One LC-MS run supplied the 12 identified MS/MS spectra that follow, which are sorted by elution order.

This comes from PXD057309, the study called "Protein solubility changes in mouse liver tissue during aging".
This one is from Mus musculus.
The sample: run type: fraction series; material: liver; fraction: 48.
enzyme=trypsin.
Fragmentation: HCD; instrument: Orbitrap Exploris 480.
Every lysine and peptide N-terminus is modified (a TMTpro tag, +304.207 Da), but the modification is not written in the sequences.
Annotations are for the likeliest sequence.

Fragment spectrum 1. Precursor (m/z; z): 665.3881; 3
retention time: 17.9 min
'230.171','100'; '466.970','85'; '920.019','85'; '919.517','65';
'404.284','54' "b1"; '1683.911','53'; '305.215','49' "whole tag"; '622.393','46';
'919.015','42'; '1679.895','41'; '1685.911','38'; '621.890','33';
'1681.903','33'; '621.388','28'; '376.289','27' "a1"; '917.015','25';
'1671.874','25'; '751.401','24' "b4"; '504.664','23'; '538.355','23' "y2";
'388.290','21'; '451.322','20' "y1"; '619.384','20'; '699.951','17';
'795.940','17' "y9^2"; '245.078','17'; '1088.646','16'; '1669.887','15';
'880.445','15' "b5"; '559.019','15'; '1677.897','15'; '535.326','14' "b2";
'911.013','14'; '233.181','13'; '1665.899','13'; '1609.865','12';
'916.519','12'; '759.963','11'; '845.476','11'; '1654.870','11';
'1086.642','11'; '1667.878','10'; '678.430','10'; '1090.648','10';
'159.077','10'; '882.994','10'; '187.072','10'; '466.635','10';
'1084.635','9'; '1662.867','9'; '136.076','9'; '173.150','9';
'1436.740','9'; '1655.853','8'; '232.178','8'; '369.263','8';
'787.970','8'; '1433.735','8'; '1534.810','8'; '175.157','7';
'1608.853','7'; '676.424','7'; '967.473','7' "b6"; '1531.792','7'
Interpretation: VMTDESGKSK
Certainty: strong, 90%
Bond coverage: 7 of 9

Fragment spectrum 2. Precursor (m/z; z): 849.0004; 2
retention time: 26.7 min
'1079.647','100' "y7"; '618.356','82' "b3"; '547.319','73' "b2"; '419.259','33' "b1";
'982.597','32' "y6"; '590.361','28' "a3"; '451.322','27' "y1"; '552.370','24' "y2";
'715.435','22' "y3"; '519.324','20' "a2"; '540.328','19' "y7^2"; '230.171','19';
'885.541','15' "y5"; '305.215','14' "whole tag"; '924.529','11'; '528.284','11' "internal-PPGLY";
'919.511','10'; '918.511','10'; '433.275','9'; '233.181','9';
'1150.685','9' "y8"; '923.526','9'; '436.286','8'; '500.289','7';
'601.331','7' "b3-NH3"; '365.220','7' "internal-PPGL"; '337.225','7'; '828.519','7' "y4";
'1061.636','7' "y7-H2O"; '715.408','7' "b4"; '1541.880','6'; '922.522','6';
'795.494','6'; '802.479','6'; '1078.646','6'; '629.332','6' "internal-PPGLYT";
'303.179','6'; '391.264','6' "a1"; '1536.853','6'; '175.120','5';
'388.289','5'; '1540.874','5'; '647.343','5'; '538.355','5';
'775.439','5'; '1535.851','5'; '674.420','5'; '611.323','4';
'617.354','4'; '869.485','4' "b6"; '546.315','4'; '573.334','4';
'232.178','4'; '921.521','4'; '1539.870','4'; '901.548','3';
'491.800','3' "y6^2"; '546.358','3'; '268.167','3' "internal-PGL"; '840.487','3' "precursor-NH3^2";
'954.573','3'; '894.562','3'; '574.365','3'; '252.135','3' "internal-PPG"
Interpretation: NQAPPGLYTK
Certainty: very strong, 99%
Bond coverage: 9 of 9
Species: Mus musculus
Probable second peptide in the scan: QLQQVGTVSK, charge 2, m/z 848.52; its peaks: y2 538.355; b2 546.358; b3 674.420; y5 795.494; b4 802.479; y6 894.562; b5 901.548

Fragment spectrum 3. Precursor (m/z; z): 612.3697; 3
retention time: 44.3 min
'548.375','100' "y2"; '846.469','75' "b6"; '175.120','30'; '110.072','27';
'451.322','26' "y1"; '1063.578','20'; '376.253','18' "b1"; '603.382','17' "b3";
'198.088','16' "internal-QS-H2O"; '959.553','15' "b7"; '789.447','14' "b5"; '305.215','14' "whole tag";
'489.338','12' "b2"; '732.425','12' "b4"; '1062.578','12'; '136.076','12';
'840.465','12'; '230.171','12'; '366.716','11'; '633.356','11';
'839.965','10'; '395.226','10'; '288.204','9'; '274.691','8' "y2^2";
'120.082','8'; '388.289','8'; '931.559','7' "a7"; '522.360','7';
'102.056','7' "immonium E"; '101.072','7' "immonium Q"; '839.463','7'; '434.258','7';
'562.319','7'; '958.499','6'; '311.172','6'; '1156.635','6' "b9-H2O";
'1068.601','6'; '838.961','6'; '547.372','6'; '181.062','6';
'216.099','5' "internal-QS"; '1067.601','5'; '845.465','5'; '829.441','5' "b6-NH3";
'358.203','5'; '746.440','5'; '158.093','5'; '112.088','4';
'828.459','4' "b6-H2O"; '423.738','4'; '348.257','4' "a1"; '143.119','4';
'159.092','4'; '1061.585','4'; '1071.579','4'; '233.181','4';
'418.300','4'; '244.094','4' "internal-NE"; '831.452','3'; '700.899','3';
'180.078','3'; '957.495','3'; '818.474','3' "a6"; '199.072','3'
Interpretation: ALNEGGLQSIPK
Certainty: very strong, 99%
Bond coverage: 9 of 11
Species: Mus musculus

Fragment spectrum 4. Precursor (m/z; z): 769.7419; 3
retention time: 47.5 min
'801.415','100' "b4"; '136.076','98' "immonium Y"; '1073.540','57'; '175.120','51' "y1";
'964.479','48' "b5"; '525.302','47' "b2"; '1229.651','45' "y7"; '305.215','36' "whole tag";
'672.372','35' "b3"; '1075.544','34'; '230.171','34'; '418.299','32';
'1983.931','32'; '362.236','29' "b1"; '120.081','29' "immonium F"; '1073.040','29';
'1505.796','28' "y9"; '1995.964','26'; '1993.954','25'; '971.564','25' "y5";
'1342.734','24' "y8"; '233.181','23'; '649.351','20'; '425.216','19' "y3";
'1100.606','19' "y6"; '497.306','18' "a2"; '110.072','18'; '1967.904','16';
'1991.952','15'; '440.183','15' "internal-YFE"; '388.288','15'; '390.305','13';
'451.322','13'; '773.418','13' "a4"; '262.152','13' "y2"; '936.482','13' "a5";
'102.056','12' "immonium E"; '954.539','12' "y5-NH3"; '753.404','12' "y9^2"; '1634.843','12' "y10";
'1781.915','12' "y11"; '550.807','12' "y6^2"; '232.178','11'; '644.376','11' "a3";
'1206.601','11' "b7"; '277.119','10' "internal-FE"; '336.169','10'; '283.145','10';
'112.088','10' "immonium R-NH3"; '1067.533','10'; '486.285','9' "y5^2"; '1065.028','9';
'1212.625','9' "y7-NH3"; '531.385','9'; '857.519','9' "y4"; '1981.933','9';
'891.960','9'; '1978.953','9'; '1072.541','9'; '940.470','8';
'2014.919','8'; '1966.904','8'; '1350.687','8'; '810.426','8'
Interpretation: GYFEYIEENKYSR picked at isotope +1
Certainty: strong, 90%
Bond coverage: 12 of 12

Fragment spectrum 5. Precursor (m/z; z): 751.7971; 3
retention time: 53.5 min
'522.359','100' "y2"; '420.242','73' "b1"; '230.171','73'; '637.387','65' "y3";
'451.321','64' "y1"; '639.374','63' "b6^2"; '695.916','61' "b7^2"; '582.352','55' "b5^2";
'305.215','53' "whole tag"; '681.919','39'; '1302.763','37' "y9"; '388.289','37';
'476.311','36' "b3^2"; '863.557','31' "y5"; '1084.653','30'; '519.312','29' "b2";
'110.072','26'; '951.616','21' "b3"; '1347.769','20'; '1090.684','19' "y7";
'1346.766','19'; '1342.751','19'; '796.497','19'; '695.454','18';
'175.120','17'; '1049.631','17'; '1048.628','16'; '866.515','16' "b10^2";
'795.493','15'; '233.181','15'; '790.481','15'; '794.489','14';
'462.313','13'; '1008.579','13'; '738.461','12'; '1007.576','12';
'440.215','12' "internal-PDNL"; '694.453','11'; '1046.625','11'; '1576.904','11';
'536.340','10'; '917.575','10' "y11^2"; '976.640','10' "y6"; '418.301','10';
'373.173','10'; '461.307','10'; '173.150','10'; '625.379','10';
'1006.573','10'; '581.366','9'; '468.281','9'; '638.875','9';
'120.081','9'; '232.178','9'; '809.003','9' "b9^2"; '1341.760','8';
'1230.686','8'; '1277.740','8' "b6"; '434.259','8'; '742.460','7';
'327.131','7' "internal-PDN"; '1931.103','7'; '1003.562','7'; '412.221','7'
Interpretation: DVKPDNLLLDAK
Certainty: very strong, 99%
Bond coverage: 9 of 11
Species: Mus musculus

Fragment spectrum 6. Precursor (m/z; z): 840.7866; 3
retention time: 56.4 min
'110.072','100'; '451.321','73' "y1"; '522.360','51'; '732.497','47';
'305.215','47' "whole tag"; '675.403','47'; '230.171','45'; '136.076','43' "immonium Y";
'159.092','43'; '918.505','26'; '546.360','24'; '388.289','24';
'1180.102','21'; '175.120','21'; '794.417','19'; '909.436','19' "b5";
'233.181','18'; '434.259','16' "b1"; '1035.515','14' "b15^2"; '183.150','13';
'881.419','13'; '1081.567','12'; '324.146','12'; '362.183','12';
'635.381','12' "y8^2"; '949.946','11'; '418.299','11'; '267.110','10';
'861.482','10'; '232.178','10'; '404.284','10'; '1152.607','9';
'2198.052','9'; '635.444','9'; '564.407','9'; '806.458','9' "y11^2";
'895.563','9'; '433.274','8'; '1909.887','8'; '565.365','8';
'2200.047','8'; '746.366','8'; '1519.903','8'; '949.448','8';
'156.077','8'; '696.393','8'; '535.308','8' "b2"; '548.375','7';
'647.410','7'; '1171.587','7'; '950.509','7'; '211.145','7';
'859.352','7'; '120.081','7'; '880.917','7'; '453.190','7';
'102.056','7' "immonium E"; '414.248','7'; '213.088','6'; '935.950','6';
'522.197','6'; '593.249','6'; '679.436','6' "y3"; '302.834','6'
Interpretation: ETMQDLNDRLASYLDK
Certainty: strong, 90%
Bond coverage: 6 of 15
Species: Mus musculus

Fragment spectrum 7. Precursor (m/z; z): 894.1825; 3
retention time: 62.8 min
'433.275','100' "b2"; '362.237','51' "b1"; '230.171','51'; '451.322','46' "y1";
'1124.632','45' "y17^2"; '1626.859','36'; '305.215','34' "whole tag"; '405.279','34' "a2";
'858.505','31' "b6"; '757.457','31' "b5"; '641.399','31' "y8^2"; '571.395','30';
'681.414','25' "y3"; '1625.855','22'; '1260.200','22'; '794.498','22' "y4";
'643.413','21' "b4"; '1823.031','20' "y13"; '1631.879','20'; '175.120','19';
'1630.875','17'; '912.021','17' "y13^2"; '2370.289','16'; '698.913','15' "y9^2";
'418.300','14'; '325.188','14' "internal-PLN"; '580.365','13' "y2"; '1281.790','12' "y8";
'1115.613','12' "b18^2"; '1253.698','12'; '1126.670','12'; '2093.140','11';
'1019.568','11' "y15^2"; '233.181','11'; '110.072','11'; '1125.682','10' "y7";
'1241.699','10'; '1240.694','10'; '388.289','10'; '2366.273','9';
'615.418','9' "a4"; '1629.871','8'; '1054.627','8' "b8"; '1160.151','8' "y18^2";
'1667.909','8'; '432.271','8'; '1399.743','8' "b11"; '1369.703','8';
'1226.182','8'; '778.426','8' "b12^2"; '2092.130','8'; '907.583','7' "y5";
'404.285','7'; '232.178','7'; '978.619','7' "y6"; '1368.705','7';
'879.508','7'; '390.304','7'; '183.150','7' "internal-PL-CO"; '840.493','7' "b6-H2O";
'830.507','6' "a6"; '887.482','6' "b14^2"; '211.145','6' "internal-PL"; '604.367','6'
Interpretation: GAPLNTPVTEDRFAILTEK
Certainty: very strong, 99%
Bond coverage: 15 of 18
Species: Mus musculus

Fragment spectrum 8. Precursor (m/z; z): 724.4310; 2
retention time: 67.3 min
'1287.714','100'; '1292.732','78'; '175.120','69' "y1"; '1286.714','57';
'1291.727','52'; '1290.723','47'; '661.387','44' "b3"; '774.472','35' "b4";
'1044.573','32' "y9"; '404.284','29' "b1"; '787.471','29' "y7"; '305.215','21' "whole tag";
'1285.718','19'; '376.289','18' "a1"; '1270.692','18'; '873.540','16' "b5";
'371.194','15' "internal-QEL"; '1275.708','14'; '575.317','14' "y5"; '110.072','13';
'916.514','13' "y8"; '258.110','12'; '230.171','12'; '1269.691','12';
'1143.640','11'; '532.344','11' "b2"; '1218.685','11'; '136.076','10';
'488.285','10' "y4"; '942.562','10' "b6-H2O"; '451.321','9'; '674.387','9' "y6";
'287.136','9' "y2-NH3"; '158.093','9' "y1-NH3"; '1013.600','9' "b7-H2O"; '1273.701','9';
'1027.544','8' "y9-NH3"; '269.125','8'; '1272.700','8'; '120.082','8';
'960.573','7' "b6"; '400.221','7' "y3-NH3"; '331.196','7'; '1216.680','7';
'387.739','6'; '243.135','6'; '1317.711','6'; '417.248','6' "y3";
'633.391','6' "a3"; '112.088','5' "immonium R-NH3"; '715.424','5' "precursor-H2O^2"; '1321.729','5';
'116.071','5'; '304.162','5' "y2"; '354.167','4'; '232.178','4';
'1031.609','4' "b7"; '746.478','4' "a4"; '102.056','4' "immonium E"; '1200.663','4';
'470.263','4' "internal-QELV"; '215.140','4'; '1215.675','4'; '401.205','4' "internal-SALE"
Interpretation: VQELVSALER
Certainty: very strong, 99%
Bond coverage: 9 of 9
Species: Mus musculus

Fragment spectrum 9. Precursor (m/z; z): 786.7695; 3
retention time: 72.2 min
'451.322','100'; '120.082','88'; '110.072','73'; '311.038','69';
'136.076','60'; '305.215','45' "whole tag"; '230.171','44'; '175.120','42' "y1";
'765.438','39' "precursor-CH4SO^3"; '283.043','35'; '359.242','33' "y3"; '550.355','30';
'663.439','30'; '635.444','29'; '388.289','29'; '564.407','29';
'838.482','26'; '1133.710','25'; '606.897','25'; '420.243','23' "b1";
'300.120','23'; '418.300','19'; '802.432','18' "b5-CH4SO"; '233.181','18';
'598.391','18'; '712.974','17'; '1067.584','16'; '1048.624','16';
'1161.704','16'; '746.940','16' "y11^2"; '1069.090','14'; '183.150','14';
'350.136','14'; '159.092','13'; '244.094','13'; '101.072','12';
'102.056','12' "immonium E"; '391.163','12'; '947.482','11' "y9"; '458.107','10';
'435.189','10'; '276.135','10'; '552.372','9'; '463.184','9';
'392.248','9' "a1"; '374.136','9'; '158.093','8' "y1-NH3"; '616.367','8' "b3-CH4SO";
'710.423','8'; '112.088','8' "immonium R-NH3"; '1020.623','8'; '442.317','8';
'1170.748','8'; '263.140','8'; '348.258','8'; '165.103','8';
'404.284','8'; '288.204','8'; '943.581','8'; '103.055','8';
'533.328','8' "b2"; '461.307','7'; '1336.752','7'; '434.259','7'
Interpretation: DLM[Oxidation]ADLKSEISGDLAR
Certainty: strong, 90%
Bond coverage: 6 of 15

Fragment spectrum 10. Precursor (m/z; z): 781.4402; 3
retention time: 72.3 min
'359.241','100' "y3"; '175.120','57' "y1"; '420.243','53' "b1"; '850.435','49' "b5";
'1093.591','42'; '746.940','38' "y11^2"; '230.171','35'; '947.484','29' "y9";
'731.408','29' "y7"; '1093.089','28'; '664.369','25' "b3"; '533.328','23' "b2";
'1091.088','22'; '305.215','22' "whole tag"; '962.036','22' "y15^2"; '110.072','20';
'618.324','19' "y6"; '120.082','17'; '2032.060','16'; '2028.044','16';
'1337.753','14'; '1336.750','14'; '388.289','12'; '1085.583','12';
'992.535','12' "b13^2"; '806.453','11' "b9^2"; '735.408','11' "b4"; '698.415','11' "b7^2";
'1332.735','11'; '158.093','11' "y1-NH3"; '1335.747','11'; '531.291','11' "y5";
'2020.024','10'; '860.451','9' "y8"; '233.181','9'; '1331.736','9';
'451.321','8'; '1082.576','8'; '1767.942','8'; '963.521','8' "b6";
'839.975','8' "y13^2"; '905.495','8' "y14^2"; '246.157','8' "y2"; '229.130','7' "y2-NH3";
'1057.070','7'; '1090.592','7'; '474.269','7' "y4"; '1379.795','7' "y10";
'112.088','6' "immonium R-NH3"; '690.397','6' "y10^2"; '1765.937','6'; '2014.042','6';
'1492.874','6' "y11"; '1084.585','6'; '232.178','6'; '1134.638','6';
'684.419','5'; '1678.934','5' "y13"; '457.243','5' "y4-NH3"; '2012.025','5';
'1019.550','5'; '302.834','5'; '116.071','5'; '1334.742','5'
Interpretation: DLMADLKSEISGDLAR
Certainty: very strong, 99%
Bond coverage: 15 of 15

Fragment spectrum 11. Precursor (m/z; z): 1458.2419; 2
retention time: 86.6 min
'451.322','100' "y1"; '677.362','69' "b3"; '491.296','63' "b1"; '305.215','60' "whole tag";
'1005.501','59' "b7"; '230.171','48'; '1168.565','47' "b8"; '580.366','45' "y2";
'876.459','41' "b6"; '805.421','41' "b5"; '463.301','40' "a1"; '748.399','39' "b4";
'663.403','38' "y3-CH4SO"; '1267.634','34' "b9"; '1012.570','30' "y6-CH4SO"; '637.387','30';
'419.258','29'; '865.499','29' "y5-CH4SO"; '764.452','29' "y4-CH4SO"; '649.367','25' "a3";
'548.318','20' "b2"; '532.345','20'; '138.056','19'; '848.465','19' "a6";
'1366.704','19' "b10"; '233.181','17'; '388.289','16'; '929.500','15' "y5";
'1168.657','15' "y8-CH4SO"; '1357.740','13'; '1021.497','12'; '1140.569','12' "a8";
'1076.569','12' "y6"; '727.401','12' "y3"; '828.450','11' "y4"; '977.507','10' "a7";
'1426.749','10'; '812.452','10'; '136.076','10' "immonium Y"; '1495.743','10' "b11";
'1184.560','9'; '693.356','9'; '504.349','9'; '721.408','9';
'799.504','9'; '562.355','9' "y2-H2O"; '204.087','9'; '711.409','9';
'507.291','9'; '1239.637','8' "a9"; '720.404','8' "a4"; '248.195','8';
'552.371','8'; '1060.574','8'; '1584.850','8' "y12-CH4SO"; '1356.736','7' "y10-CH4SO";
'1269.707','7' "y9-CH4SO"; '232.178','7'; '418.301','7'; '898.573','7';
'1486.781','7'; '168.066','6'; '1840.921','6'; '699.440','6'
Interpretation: WGEAGAEYVVESTGVFTTM[Oxidation]EK
Certainty: very strong, 99%
Bond coverage: 17 of 20

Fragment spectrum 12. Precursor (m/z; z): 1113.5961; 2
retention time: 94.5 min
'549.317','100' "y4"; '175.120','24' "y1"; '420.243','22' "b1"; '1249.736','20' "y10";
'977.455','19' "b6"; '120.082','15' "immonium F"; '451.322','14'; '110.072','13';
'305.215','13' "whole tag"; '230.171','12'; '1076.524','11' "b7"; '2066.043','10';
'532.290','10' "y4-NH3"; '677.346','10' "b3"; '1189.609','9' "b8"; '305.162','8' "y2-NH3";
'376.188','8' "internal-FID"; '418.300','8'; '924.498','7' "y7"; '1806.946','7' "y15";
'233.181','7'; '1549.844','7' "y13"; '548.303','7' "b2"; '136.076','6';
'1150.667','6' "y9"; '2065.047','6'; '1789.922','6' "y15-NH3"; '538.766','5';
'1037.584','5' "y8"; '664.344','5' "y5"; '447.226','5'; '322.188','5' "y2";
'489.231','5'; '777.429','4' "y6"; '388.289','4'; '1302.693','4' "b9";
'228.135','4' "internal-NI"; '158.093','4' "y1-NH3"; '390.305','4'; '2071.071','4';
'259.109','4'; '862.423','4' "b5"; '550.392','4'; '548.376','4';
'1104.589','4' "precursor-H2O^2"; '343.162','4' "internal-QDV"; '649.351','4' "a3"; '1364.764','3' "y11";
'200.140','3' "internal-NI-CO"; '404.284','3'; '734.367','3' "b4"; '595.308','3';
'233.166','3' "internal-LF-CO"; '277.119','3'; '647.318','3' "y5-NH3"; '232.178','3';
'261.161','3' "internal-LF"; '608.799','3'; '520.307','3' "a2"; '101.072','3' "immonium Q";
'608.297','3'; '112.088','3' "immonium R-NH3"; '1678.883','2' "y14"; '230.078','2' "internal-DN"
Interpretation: DQEGQDVLLFIDNIFR
Certainty: very strong, 99%
Bond coverage: 14 of 15
Species: Mus musculus